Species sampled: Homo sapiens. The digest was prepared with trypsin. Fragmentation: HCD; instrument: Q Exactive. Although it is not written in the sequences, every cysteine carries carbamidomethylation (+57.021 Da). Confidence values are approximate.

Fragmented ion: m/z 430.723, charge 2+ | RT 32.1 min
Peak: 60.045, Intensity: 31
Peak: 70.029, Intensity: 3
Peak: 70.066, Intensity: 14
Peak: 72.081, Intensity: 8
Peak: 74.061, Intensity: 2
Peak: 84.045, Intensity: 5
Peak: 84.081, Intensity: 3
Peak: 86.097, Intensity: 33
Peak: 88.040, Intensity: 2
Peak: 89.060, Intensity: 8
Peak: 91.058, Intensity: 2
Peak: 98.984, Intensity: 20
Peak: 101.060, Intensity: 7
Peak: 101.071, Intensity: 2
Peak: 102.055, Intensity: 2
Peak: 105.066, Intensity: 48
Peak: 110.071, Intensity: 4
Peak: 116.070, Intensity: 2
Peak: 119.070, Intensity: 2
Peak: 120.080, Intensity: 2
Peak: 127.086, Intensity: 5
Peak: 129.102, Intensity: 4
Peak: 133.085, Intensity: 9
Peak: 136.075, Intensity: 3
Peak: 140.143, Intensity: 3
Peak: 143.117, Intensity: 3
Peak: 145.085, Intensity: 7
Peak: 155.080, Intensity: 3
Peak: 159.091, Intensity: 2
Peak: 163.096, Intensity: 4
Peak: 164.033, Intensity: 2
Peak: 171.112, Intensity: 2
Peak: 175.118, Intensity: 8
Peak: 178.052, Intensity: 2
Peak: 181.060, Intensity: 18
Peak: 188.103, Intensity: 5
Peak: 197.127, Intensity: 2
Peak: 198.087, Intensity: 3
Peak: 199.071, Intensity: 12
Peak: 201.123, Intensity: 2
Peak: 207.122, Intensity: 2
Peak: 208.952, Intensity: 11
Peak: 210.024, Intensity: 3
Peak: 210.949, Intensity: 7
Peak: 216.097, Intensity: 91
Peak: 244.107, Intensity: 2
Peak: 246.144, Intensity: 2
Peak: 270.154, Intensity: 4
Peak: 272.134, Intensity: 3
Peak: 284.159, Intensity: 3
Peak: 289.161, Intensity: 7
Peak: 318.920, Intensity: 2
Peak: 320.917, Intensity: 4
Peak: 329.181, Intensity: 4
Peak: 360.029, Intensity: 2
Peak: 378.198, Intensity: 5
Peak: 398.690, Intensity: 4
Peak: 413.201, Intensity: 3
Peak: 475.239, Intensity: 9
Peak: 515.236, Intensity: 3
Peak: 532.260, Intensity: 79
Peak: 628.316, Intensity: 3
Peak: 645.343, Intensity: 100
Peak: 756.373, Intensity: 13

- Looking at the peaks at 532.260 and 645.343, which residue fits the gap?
  Taking the difference yields 113.083, in agreement with leucine or isoleucine (L/I), residue mass 113.084.

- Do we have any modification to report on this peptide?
  Nope.

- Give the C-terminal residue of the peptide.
  R, that is, arginine.

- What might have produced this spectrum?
  SQIGWNR 99%

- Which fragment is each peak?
  a1	60.05
imm. Q-17	84.05
imm. L/I	86.10
imm. Q	101.07
int. IG-28	143.12
imm. W	159.09
int. IG	171.11
y1	175.12
a2	188.10
b2-18	198.09
b2-17	199.07
b2	216.10
int. GW	244.11
y2-17	272.13
y2	289.16
b3	329.18
y3	475.24
y4-17	515.24
y4	532.26
y5-17	628.32
y5	645.34
y6-17	756.37

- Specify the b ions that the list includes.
  b2 and b3.

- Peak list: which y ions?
  y1, y2, y3, y4 and y5.

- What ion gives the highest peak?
  The peak at m/z 645.343 belongs to y5, i.e. the last 5 residues (IGWNR), charge 1+.